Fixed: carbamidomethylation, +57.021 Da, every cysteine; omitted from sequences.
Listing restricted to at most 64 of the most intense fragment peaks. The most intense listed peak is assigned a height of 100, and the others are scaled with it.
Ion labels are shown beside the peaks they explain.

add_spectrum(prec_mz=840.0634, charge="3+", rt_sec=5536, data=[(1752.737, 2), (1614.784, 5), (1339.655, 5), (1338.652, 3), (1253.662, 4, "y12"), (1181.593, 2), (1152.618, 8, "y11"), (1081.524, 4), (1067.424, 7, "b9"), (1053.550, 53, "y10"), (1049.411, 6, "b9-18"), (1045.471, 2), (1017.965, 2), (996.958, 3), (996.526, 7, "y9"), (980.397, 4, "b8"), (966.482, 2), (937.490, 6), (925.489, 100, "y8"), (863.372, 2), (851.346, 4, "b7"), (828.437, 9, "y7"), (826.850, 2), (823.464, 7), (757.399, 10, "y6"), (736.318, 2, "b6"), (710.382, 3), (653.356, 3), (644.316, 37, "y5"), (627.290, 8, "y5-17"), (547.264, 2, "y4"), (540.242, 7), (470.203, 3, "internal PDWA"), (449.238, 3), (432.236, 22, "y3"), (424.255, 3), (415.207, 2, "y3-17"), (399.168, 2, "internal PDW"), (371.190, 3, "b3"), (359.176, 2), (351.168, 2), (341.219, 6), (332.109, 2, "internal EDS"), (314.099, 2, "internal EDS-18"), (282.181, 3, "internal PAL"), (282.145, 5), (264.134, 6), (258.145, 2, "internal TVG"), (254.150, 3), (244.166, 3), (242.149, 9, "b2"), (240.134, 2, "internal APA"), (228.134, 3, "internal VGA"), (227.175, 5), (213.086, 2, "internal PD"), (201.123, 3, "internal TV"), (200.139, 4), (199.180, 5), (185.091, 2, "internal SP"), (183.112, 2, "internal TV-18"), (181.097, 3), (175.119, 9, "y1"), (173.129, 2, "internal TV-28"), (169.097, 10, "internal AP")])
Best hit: LQEDSYDESPTTVGAPALPDWAR
Certainty: 99%
Modified residues: none
Calculated monoisotopic mass: 2517.1660 Da
Matched intensity: 76%
Bonds covered: 17 of 22
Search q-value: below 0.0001
Neutral mass: 2517.168 Da

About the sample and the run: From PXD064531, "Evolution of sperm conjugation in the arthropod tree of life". Recorded for this sample: organism: Cuerna striata; material: spermatostyles (pooled from several males); extract: SDS-PAGE gel slice, in-gel tryptic digest; fraction: gel slice 2. Digestion enzyme: trypsin. Tandem mass spectra were obtained on Orbitrap Fusion Lumos.